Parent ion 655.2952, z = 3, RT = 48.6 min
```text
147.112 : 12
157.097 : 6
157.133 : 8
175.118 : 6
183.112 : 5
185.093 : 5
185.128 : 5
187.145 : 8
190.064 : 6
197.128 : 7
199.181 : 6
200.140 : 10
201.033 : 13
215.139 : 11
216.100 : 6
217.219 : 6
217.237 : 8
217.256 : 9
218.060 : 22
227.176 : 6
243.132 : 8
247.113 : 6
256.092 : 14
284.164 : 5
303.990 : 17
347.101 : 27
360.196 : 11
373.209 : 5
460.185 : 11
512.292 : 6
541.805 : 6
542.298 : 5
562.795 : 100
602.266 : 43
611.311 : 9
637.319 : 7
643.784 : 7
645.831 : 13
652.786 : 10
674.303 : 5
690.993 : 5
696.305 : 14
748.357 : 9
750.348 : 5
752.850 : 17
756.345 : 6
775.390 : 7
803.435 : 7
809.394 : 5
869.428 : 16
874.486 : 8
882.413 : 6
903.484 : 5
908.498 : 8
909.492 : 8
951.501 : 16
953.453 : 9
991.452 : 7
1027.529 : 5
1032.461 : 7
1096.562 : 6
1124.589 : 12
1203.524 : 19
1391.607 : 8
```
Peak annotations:
mz,ion
147.112,y1 +K
611.311,y5
748.357,y6 +H
991.452,y8 +QD
1203.524,y10 +PD
602.266,y10^2
652.786,y11^2 +T
1391.607,y12 +S
696.305,y12^2
752.850,y13^2 +I
809.394,y14^2 +I
218.060,b2 +GC[+57.0215]
347.101,b3 +E
460.185,b4 +I
643.784,y11-18^2
190.064,a2
Best hit: GC[+57.0215]EIISTPDQDHTDFTK (99%)
Elemental formula: C82H126N22O32S
Calculated monoisotopic mass: 1962.8629 Da
Intensity explained: 32%
Cleavages seen: 10 of 16
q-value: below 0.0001
Stretches of unproven order: G1-C2, P8-D9, Q10-D11, T13-T16

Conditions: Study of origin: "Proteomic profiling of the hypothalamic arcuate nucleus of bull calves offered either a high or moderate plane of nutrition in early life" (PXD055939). The sample comes from Bos taurus. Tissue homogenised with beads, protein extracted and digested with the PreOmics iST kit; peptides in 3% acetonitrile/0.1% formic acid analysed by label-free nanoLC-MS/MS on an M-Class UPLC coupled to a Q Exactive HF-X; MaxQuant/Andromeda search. Experimental condition: material: hypothalamic arcuate nucleus. The digestion used trypsin. Fragmented using HCD.